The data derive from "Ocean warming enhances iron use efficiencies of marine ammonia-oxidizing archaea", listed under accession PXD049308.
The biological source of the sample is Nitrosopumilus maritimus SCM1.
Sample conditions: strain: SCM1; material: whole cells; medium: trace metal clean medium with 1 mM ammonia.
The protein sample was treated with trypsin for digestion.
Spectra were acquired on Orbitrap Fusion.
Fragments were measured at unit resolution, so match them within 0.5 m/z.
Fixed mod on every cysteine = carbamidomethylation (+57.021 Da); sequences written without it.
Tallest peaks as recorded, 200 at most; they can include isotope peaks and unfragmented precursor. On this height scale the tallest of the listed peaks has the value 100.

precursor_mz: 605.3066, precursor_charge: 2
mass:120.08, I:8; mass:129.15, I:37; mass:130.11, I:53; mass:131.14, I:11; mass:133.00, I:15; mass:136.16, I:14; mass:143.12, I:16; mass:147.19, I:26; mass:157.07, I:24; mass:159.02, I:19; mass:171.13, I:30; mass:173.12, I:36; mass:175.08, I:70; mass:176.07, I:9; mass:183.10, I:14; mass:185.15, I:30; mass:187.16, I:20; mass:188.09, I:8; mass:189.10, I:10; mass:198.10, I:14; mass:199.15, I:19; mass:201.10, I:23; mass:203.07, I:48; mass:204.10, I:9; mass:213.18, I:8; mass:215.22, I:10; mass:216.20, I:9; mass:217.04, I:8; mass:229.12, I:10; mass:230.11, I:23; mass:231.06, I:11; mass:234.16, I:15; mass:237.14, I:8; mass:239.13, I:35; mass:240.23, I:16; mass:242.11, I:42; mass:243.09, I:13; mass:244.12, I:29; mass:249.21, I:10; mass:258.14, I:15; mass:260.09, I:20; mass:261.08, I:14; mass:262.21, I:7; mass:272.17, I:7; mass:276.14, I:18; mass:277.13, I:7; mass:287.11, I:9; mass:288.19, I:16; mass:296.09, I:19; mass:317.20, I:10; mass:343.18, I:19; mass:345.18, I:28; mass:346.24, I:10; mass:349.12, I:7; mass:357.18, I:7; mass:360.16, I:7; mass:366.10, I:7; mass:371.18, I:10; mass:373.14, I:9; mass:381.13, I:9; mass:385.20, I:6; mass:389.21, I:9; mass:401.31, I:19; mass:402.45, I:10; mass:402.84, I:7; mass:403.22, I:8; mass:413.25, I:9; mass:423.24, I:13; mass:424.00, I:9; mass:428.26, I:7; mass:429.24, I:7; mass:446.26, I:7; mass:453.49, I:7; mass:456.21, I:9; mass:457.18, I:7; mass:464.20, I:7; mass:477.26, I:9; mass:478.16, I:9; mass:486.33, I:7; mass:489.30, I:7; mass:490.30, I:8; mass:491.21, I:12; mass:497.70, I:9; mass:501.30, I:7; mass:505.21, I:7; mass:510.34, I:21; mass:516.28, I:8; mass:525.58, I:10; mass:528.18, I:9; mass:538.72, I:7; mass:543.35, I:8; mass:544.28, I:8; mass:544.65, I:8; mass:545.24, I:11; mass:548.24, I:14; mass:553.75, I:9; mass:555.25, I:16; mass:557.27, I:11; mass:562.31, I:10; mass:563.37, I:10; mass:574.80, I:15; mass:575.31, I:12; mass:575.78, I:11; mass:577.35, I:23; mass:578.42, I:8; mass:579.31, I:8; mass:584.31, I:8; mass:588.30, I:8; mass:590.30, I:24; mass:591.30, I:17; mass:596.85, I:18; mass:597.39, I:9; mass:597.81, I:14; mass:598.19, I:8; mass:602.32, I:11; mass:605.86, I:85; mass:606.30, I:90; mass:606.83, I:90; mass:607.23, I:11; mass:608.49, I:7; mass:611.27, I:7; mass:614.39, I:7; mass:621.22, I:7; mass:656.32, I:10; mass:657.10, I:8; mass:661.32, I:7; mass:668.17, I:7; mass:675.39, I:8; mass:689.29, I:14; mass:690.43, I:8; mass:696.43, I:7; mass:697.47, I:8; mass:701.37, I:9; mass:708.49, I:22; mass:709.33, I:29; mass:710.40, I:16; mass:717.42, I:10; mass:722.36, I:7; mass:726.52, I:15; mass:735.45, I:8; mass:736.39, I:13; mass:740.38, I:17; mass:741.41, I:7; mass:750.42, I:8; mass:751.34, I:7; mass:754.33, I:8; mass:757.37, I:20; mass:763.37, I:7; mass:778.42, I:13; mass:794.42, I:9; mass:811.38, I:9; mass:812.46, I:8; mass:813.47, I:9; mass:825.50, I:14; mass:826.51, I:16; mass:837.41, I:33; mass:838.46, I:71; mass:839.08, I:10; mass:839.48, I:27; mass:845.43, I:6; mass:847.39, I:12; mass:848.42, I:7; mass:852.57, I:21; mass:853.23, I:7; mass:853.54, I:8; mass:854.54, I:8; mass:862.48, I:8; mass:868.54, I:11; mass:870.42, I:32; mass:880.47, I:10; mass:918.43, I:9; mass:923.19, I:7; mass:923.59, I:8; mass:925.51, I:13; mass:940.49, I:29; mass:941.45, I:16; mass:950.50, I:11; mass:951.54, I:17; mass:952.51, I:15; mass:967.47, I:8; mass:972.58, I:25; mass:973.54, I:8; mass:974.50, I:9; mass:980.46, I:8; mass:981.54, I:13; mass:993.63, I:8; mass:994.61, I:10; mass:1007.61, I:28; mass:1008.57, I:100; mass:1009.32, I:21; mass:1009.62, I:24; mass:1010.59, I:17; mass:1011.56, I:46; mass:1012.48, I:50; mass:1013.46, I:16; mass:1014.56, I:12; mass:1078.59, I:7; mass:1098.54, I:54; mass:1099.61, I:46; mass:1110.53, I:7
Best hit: TTGIEMSTIEK (prob. 0.99)
PTMs: none
Elemental formula: C50H88N12O20S
Explained intensity: 15%
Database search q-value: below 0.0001
Organism: Nitrosopumilus maritimus
Neutral mass: 1208.599 Da
Order not shown by the fragments: none
Identified fragments: y1-H2O = 129.15 | y1 = 147.19 | a2 = 175.08 | b2-H2O = 185.15 | b2 = 203.07 | b3-H2O = 242.11 | b3 = 260.09 | y2 = 276.14 | a4 = 345.18 | b4 = 373.14 | y3 = 389.21 | y4 = 490.30 | y5 = 577.35 | y5 13C = 578.42 | y6 = 708.49 | y7 = 837.41 | y8 = 950.50 | y9 = 1007.61